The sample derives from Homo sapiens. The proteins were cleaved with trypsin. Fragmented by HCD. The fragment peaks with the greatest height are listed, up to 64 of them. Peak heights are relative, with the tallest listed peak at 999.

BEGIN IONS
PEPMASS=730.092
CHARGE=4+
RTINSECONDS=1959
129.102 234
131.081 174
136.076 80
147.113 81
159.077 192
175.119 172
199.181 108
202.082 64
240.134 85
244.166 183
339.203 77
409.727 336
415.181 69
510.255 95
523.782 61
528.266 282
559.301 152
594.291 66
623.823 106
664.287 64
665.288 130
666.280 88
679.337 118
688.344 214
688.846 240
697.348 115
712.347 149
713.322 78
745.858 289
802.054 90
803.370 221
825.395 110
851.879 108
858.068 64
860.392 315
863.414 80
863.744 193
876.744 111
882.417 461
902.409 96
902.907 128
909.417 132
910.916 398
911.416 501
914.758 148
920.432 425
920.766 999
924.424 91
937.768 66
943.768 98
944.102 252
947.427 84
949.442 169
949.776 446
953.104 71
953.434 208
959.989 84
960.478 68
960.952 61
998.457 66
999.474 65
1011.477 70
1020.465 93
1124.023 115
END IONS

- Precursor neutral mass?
  Result 2916.339 Da; calc: (m/z − 1.00728) × 4.

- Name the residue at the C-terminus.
  R = arginine.

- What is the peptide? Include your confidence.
  ASNGNARPETVTNDDEEALDEETKRR
Estimated probability: 99%
Also possible: none

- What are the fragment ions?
  y1 (175.12) | y6^2 (409.73) | y8^2 (523.78) | y9^2 (559.30) | y10^2 (623.82) | y11^2 (688.34) | y12^2 (745.86) | y13^2 (803.37) | y14^2 (860.39) | y15^2 (910.92) | y19^2 (1124.02) | y21^3 (825.40) | y22^3 (863.41) | y23^3 (882.42) | y24^3 (920.43) | y25^3 (949.44) | b2 (159.08) | b10 (998.46) | y11-18^2 (679.34) | y14-17^2 (851.88) | y15-17^2 (902.41) | a2 (131.08) | internal-SN (202.08) | internal-PETVT (528.27) | y11^2 isotope (688.85) | y22^3 isotope (863.74) | y15-17^2 isotope (902.91) | y15^2 isotope (911.42) | y24^3 isotope (920.77) | y25^3 isotope (949.78)